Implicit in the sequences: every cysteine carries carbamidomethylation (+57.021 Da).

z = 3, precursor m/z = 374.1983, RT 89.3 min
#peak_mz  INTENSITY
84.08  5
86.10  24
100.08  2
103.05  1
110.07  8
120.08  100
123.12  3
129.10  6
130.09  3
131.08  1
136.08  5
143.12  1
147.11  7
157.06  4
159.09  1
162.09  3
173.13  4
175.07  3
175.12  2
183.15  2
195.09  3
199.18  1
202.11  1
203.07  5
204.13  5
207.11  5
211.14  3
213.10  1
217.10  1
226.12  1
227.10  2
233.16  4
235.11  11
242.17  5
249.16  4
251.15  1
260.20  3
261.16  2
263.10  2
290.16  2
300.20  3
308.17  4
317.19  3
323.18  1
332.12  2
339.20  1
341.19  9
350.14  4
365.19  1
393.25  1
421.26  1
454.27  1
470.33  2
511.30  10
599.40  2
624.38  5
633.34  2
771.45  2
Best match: FSDFLGLHGK
Estimated confidence: secure, 99%
Next best: none found
Calculated mass: 1119.5713 Da
Explained intensity: 75%
Ions assigned: {"imm. K-NH3": 84.08, "imm. L/I": 86.10, "imm. H": 110.07, "imm. F": 120.08, "y1-H2O": 129.10, "y1-NH3": 130.09, "y1": 147.11, "int SD-CO": 175.07, "int HG": 195.09, "int SD": 203.07, "y2": 204.13, "a2": 207.11, "b2-H2O": 217.10, "b2": 235.11, "int LH": 251.15, "int DF": 263.10, "int GLH": 308.17, "b3-H2O": 332.12, "y3": 341.19, "b3": 350.14, "int GLHG": 365.19, "int LGLH": 421.26, "y5": 511.30, "y6": 624.38, "y7": 771.45}

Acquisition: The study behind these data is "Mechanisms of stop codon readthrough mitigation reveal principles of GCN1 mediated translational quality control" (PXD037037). The study covers Caenorhabditis elegans and Homo sapiens. Digestion: trypsin. MS2 spectra: HCD, acquired on Q Exactive HF.